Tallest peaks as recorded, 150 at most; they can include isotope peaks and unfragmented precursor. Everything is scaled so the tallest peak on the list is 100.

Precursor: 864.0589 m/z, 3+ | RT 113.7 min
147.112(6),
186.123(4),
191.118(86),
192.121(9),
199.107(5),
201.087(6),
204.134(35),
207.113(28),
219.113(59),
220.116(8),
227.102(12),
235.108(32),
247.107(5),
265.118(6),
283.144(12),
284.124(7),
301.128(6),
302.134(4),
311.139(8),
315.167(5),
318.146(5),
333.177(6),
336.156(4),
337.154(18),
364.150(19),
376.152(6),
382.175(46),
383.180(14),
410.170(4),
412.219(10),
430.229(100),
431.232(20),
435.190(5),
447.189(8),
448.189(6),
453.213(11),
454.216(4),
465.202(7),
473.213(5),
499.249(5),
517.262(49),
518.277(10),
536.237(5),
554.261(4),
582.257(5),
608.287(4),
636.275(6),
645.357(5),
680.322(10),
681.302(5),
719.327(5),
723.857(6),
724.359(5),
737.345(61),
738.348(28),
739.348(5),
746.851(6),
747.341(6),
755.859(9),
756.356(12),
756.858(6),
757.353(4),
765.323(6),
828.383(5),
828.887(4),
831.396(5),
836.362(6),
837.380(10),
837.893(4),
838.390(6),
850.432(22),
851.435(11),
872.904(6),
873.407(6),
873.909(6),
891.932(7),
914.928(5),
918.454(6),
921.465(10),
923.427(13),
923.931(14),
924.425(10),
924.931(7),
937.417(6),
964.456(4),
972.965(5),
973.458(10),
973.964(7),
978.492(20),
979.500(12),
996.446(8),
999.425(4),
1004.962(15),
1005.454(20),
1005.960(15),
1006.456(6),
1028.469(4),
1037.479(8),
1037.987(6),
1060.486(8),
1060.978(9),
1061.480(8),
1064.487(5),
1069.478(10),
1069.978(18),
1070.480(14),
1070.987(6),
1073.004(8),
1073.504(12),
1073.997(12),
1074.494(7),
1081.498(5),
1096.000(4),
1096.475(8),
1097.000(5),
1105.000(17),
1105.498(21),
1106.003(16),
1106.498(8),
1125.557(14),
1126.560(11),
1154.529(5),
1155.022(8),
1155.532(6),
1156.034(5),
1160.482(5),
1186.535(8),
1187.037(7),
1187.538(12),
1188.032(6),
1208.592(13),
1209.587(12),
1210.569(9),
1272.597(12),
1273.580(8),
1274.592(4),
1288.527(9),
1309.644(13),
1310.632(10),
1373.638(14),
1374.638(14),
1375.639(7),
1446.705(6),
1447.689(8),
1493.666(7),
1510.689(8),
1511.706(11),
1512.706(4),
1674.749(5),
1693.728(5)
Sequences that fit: {"AFYAEYTAYHTM[Oxidation]FGAIGYSPEGK": 0.99}
Monoisotopic mass: 2589.1522 Da; Mass error: +1.0 ppm; Bonds covered: 21 of 22; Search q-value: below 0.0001; Protein match: Type IV fimbrial subunit (pilA, D3K481); Protein positions: 60-82; Taxon: Bdellovibrio bacteriovorus; Precursor neutral mass: 2589.155 Da; Order taken from the database: A1-F2
Explained peaks:
y1 147.11
y2-H2O 186.12
a2 191.12
a2 iso1 192.12
PE-CO internal 199.11
AE internal 201.09
y2 204.13
YA-CO internal 207.11
b2 219.11
b2 iso1 220.12
PE internal 227.10
YA internal 235.11
YT-H2O internal 247.11
YT internal 265.12
FY-CO internal 283.14
PEG internal 284.12
YH internal 301.13
FY internal 311.14
y3-H2O 315.17
YTA-H2O internal 318.15
y3 333.18
YTA internal 336.16
YAE internal 364.15
b3 382.18
b3 iso1 383.18
y4-H2O 412.22
y4 430.23
y4 iso1 431.23
b4 453.21
b4 iso1 454.22
AEYT internal 465.20
TAYH internal 473.21
y5-H2O 499.25
y5 517.26
a5 554.26
b5 582.26
y6 680.32
y7-H2O 719.33
y14-CH4SO²⁺ 723.86
y14-CH4SO²⁺ iso1 724.36
y7 737.35
y7 iso1 738.35
y7 iso2 739.35
y14-H2O²⁺ 746.85
y14-NH3²⁺ 747.34
y14²⁺ 755.86
y14²⁺ iso1 756.36
y14²⁺ iso2 756.86
y14²⁺ iso3 757.35
y15-H2O²⁺ 828.38
y15-H2O²⁺ iso1 828.89
y15²⁺ 837.38
y8 850.43
y8 iso1 851.44
y16²⁺ 872.90
y16²⁺ iso1 873.41
y16²⁺ iso2 873.91
y9 921.47
y17²⁺ 923.43
y17²⁺ iso1 923.93
y17²⁺ iso2 924.43
y17²⁺ iso3 924.93
y18-CH4SO²⁺ 972.97
y18-CH4SO²⁺ iso1 973.46
y18-CH4SO²⁺ iso2 973.96
y10 978.49
y10 iso1 979.50
y18-NH3²⁺ 996.45
y18²⁺ 1004.96
y19-CH4SO²⁺ 1037.48
y19-CH4SO²⁺ iso1 1037.99
y19-H2O²⁺ 1060.49
y19²⁺ 1069.48
y19²⁺ iso1 1069.98
y19²⁺ iso2 1070.48
y19²⁺ iso3 1070.99
y20-CH4SO²⁺ 1073.00
y20-CH4SO²⁺ iso1 1073.50
y20-CH4SO²⁺ iso2 1074.00
y20-CH4SO²⁺ iso3 1074.49
y20-H2O²⁺ 1096.00
y20-NH3²⁺ 1096.48
y20²⁺ 1105.00
y20²⁺ iso1 1105.50
y20²⁺ iso2 1106.00
y20²⁺ iso3 1106.50
y11 1125.56
y11 iso1 1126.56
y21-CH4SO²⁺ 1154.53
y21-CH4SO²⁺ iso1 1155.02
y21-CH4SO²⁺ iso2 1155.53
y21-CH4SO²⁺ iso3 1156.03
y21²⁺ 1186.54
y21²⁺ iso1 1187.04
y21²⁺ iso2 1187.54
y21²⁺ iso3 1188.03
y12-CH4SO 1208.59
y12-CH4SO iso1 1209.59
y12 1272.60
y13-CH4SO 1309.64
y13 1373.64
y13 iso1 1374.64
y13 iso2 1375.64
y14-CH4SO 1446.71
y14-NH3 1493.67
y14 1510.69
y14 iso1 1511.71
y14 iso2 1512.71

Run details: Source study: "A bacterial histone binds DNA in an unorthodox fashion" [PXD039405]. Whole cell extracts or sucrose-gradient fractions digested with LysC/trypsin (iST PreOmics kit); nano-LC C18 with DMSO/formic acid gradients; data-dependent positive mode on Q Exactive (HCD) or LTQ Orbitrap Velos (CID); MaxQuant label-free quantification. The protease used was trypsin. MS/MS fragmentation: HCD.